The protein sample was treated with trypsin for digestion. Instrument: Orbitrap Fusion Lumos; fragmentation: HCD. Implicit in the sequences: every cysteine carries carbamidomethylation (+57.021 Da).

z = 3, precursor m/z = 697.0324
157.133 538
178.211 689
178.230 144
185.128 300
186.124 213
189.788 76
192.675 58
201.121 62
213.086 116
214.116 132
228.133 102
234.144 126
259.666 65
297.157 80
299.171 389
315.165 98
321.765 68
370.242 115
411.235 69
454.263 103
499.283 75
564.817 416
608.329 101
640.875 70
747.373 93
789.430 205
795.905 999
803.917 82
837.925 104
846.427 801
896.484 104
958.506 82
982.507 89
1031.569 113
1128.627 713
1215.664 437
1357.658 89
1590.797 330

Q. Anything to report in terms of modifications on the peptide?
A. Yes, list a diglycine remnant of ubiquitin on K11.

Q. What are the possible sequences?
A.
* ALNVTPDYSPK(gg)AEELLSK (99%)

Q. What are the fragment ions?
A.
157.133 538 a2+
178.211 689 ?
178.230 144 ?
185.128 300 b2+
186.124 213 internal NV-CO
189.788 76 ?
192.675 58 ?
201.121 62 internal VT
213.086 116 internal PD
214.116 132 internal NV
228.133 102 internal LN
234.144 126 y2+
259.666 65 ?
297.157 80 internal NVT-H2O
299.171 389 b3+
315.165 98 internal NVT
321.765 68 ?
370.242 115 ?
411.235 69 internal PK(gg)A
454.263 103 ?
499.283 75 b5+
564.817 416 y9++
608.329 101 y10++
640.875 70 ?
747.373 93 y12++
789.430 205 y7+
795.905 999 y13++
803.917 82 ?
837.925 104 y14-NH3++
846.427 801 y14++
896.484 104 ?
958.506 82 ?
982.507 89 ?
1031.569 113 y8+
1128.627 713 y9+
1215.664 437 y10+
1357.658 89 ?
1590.797 330 y13+

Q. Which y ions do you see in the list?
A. y2, y7, y8, y9, y10, y12, y13 and y14.

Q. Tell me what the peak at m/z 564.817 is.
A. The signal at m/z 564.817 corresponds to y9++, namely the last 9 residues (PKAEELLSK), charge 2+.

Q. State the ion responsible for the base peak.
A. Ion: y13++. m/z: 795.905. Corresponds to the last 13 residues (PDYSPKAEELLSK), charge 2+.